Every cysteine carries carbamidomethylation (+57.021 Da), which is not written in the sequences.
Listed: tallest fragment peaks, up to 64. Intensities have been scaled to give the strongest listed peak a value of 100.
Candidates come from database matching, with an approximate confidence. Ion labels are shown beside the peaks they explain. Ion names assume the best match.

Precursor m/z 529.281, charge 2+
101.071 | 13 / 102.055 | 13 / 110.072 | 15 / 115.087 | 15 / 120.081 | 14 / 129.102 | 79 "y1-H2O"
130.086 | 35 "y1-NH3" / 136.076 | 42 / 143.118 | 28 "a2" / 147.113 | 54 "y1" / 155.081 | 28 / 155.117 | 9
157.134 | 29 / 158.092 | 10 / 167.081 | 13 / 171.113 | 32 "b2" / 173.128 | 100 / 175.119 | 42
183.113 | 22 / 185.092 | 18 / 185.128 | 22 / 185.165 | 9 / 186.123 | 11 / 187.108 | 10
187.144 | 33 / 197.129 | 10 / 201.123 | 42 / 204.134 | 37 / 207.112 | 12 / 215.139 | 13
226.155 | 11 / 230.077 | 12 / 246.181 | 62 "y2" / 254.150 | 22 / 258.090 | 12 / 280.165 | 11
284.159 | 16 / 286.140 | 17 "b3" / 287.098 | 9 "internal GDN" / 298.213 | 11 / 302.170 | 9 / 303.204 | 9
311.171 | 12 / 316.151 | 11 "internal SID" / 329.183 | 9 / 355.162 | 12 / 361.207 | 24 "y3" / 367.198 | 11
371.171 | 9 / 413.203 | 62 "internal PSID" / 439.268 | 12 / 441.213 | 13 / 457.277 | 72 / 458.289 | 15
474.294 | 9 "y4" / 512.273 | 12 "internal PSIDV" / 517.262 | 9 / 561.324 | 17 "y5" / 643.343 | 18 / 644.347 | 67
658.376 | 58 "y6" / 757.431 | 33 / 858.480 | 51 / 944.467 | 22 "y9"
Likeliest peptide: LGDNPSIDVK (99%)
PTMs: none
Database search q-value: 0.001
Precursor neutral mass: 1056.547 Da
Peptide ends: one end was not made by the enzyme
Stretches of unproven order: none

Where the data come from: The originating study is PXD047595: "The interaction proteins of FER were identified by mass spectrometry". Sample origin: Arabidopsis thaliana. Immunoprecipitation-mass spectrometry was used to identify proteins interacting with the receptor-like kinase FERONIA in Arabidopsis, using FER-GFP transgenic plants. A control pull-down was compared with FER-GFP pull-downs at 0 h and 6 h. Recorded for this sample: genotype: FER-GFP transgenic; treatment: FER-GFP pull-down. Protease for the digest: trypsin. Recorded with HCD fragmentation (instrument: Q Exactive Plus).